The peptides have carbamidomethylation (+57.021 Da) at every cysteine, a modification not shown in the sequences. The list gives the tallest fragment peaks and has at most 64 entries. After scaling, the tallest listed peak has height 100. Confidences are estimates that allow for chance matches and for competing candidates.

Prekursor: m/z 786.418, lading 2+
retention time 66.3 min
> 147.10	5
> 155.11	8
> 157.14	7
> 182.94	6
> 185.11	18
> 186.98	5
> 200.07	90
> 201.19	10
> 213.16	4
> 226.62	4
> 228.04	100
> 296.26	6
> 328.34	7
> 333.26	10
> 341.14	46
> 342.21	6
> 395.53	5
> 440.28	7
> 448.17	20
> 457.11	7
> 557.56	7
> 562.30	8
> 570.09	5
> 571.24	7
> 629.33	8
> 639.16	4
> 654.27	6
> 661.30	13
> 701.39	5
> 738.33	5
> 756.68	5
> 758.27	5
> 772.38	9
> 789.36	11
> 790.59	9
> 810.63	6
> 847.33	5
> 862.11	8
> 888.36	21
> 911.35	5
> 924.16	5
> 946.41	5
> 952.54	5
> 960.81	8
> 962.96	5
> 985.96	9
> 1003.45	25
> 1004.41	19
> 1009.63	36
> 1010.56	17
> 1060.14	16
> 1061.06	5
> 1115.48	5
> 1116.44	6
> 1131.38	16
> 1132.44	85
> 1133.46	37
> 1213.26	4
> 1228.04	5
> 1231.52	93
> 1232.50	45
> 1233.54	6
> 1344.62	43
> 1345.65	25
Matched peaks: 147.10 y(1), 333.26 y(3), 448.17 y(4), 661.30 y(6), 789.36 y(7), 888.36 y(8), 1003.45 y(9), 1132.44 y(10), 1231.52 y(11), 1344.62 y(12), 228.04 b(2), 341.14 b(3), 440.28 b(4), 911.35 b(8), 772.38 y(7)-NH3, 1115.48 y(10)-NH3, 200.07 a(2), 1004.41 y(9) isotope, 1133.46 y(10) isotope, 1232.50 y(11) isotope, 1345.65 y(12) isotope
Candidate: NIIVEDVQNVDSVK
Estimated probability: 99%
Competing matches: -
Mods: none
Molecular formula: C67H114N18O25
Bond coverage: 10 of 13
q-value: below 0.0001
Species: Filifactor alocis

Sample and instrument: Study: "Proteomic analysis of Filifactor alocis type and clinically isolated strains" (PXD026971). Sample species: Filifactor alocis. Sample conditions: material: cells; medium: fastidious anaerobe agar; time: 3 days; extract: tryptic digest (PreOmics iST). The peptides result from digestion with trypsin. Acquisition details: instrument Orbitrap Fusion, fragmentation HCD. Fragment masses are of low resolution, good to about 0.5 m/z.